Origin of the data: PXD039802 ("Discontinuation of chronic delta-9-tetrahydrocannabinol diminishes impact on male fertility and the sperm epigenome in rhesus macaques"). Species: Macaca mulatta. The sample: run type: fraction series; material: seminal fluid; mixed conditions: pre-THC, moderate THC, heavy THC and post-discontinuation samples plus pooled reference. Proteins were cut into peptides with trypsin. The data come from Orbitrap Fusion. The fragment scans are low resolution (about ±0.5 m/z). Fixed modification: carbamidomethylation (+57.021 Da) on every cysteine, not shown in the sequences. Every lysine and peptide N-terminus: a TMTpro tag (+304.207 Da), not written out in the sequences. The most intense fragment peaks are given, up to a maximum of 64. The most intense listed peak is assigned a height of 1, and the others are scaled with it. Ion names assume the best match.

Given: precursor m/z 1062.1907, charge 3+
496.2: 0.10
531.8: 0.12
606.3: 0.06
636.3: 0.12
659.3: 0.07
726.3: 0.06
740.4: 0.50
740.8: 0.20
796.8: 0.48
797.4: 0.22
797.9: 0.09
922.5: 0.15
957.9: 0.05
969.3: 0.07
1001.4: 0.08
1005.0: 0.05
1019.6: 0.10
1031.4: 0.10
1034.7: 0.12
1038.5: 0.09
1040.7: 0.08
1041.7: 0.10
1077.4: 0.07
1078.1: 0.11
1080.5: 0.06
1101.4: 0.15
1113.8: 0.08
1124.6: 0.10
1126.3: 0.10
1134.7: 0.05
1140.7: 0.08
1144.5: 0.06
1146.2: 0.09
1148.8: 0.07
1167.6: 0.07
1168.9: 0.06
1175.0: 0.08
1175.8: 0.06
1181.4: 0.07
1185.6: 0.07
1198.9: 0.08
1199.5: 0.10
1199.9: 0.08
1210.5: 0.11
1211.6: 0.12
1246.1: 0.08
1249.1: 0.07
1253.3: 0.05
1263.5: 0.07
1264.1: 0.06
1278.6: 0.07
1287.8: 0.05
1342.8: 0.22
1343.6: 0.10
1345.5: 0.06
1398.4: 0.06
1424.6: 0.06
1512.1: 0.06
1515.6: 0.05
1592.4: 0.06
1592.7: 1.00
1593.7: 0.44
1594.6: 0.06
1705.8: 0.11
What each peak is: y5 659.3 | y8 +YTD 1038.5 | y10 +GD 1210.5 | y12 +TI 1424.6 | y14 +PA 1592.7 | y15 +L 1705.8 | y21^2 1167.6 | b3 +AFI 636.3 | b6 +SQA 922.5 | b8 +SA 1080.5 | b9 +M 1211.6 | b10 +M 1342.8 | b11^2 +H 740.4 | b21^2 1263.5 | y14^2 or b12^2 796.8 | b10 iso1 1343.6 | y14 iso1 1593.7
Match: AFISQASAMMHLPATIGDYTDFYSSR
Confidence in the match: 0.90
PTMs: only the fixed ones | Calculated mass: 3183.5330 Da | Precursor mass error: +5.4 ppm | Neutral mass: 3183.550 Da